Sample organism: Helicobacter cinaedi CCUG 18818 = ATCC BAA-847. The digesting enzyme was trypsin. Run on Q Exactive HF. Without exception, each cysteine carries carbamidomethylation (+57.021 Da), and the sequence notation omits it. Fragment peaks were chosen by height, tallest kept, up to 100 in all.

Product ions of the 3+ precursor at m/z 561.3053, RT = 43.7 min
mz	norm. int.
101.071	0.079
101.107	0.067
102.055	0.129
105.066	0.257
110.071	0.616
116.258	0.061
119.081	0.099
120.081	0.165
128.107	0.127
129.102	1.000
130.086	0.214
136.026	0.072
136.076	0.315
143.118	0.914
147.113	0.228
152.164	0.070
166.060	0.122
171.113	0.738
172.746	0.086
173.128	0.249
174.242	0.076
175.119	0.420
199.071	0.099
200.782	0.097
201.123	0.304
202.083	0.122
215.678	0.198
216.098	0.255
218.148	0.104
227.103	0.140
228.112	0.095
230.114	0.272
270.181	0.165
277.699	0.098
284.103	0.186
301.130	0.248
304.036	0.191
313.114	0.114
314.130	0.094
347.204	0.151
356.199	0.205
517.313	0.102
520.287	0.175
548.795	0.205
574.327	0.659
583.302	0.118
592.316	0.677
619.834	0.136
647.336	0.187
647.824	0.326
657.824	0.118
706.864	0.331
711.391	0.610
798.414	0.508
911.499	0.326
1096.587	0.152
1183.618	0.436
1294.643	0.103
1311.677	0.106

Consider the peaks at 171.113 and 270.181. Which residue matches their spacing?
It works out to 99.068, which fits valine (V) (residue mass 99.068).

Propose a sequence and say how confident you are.
AVVTQSGGALSHGAVTAR
ID confidence: near certain
Competing matches: none

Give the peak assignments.
ion	m/z
a2	143.118
b2	171.113
y13^2	592.316
y6	574.327
H immonium	110.071
y7	711.391
y8	798.414
y13	1183.618
y1	175.119
y15^2	706.864
y9	911.499
y14-17^2	647.824
internal-VT	201.123
internal-TQ	230.114
internal-QS	216.098
internal-VT-28	173.128
y12^2	548.795
y7^2	356.199
y14-18^2	647.336
y11^2	520.287
b3	270.181
y12	1096.587
y3	347.204
internal-SGG	202.083
b13^2	583.302
y14	1311.677
y14-17	1294.643
y5	517.313
Q immonium	101.071

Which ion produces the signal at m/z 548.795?
That's y12^2 at m/z 548.795, in other words the last 12 residues (GGALSHGAVTAR), charge 2+.

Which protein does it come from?
Phosphoenolpyruvate synthase/pyruvate phosphate dikinase (HCBAA847_0400, A0AAI8QG70), residues 809 to 826.